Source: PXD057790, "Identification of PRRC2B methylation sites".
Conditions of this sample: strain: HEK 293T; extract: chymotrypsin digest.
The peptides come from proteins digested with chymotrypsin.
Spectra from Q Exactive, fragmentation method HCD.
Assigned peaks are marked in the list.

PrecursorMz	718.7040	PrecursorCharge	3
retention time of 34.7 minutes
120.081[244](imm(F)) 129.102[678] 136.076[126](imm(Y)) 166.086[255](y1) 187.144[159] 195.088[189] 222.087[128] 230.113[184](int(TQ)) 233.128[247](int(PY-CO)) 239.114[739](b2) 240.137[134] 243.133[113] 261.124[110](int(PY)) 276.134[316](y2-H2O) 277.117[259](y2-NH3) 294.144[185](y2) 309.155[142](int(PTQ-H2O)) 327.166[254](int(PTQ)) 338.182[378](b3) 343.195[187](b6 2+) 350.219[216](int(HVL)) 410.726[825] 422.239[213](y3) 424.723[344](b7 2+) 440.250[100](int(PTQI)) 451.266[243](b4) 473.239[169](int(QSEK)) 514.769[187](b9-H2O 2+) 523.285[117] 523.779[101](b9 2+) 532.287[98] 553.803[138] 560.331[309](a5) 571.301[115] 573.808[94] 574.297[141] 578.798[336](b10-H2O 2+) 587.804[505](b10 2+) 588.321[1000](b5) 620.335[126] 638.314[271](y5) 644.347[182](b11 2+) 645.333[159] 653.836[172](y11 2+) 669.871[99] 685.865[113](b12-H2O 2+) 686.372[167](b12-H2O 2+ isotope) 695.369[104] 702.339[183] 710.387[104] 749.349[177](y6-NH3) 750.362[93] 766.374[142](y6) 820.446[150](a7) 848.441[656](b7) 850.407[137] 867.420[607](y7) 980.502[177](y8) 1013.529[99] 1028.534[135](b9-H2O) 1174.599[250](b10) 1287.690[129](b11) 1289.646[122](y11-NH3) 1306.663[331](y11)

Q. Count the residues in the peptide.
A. 18 residues long.

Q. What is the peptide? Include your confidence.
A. THVLHPYPTQITQSEKQF (0.99)